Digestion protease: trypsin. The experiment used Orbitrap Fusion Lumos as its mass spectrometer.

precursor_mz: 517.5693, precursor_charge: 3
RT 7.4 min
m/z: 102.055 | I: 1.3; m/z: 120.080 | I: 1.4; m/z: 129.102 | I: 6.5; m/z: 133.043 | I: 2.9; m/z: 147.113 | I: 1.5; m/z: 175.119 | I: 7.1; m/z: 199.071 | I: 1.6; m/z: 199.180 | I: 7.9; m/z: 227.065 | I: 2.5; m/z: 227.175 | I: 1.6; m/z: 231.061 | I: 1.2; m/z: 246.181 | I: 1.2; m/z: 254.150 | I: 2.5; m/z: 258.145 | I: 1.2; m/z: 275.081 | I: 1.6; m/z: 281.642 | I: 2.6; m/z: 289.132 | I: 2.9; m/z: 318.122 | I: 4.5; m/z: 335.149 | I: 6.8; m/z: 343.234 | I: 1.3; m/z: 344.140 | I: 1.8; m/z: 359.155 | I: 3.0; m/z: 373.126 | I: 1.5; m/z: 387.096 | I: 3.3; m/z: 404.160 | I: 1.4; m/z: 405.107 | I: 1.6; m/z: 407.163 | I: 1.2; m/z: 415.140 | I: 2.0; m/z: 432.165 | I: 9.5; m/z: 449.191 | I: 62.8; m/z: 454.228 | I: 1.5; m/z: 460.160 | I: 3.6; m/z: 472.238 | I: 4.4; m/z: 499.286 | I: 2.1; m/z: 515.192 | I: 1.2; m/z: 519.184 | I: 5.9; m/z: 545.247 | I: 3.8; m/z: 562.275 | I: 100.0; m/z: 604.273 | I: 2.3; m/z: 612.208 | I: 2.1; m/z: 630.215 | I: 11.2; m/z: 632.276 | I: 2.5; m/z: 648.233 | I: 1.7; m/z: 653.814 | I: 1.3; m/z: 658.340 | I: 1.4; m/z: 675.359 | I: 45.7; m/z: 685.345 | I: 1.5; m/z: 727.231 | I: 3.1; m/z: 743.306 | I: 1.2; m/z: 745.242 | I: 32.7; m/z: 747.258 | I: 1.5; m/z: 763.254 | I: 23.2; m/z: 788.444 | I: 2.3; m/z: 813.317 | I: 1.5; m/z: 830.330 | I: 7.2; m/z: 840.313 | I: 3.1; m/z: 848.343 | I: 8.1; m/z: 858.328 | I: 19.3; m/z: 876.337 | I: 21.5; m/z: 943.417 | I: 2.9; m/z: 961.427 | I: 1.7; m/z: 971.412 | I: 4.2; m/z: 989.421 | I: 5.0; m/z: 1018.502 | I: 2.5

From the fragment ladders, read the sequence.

The neutral mass of the precursor (m/z 517.5693, 3+) is 1549.686 Da.

With water plus a proton (19.018) as the starting point, the y ladder from the C-terminus reads:
y1 175.119: +156.101 = R
y2 335.149: +160.030 = C(+57.02)
y3 449.191: +114.042 = N
y4 562.275: +113.084 = L/I
y5 675.359: +113.084 = L/I
y6 788.444: +113.085 = L/I
y8 1018.502: +230.058 = maybe D + D
Intact peptide (MH+) less the final y ion: 532.19 = an unassigned stretch

b ladder from the N-terminus, baseline proton = 1.007:
b 405.107: +404.100 = an unassigned stretch
b 648.233: +243.126 = a gap (could be D + K, or R + S, in either order)
b 763.254: +115.021 = D
b 876.337: +113.083 = L/I
b 989.421: +113.084 = L/I

Between the cleavages of b 405.107 and y 1018.502, by the precursor mass: 128.09 = K
Between the cleavages of b 648.233 and y 1018.502, by the precursor mass: 115.03 = D

These steps get as far as <404.100>KDDLLLNC(cam)R, leaving the gaps open. Mass does not tell L from I, so L stands for either.

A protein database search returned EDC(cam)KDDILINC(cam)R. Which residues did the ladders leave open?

EDC(cam) weighs 404.100, for the gap of 404.100.
Total: 1549.686 Da calculated, 1549.686 Da from the precursor.

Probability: 0.99
Peak identities: 102.055 (a1) | 133.043 (immonium C(cam)) | 175.119 (y1) | 199.180 (int. IL-CO) | 227.065 (b2-H2O) | 227.175 (int. IL) | 231.061 (int. DD) | 275.081 (int. NC(cam)) | 281.642 (y4(2+)) | 289.132 (int. C(cam)K) | 318.122 (y2-NH3) | 335.149 (y2) | 359.155 (int. KDD) | 373.126 (b6-H2O(2+)) | 387.096 (b3-H2O) | 404.160 (int. DC(cam)K) | 405.107 (b3) | 432.165 (y3-NH3) | 449.191 (y3) | 472.238 (int. KDDI) | 515.192 (b4-H2O) | 519.184 (int. DC(cam)KD) | 545.247 (y4-NH3) | 562.275 (y4) | 630.215 (b5-H2O) | 648.233 (b5) | 653.814 (y10(2+)) | 675.359 (y5) | 745.242 (b6-H2O) | 763.254 (b6) | 788.444 (y6) | 848.343 (a7) | 858.328 (b7-H2O) | 876.337 (b7) | 961.427 (a8) | 971.412 (b8-H2O) | 989.421 (b8) | 1018.502 (y8)